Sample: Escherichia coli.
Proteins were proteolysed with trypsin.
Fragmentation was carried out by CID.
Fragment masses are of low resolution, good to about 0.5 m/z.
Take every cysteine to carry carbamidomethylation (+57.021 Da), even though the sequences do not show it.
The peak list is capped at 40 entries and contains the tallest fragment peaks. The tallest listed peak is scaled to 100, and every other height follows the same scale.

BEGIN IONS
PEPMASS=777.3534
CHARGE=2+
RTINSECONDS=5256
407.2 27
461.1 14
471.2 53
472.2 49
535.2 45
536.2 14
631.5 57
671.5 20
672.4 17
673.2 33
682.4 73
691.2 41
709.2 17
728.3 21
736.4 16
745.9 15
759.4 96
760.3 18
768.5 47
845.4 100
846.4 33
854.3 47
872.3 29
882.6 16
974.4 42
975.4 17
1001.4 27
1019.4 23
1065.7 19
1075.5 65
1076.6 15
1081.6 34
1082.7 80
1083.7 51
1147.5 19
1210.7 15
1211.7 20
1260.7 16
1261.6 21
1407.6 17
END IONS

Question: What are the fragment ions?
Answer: 407.2 -> y3 +IM(ox)K, 535.2 -> y4 +Q, 682.4 -> y5 +F, 845.4 -> y6 +Y, 974.4 -> y7 +E, 1075.5 -> y8 +T, 1261.6 -> y9 +W, 631.5 -> y9++, 709.2 -> b5, 872.3 -> b6 +Y, 1019.4 -> b7 +F, 1147.5 -> b8 +Q, 1407.6 -> b10 +IM(ox), 461.1 -> b3-H2O, 691.2 -> b5-H2O, 1001.4 -> b7-H2O, 768.5 -> p-H2O++, 536.2 -> y4 iso1, 846.4 -> y6 iso1, 975.4 -> y7 iso1, 1076.6 -> y8 iso1

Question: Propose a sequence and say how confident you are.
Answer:
#1 EYWTEYFQIM(ox)K [0.99]

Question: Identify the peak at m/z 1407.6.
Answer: m/z 1407.6 corresponds to b10, i.e. the first 10 residues (EYWTEYFQIM), charge 1+.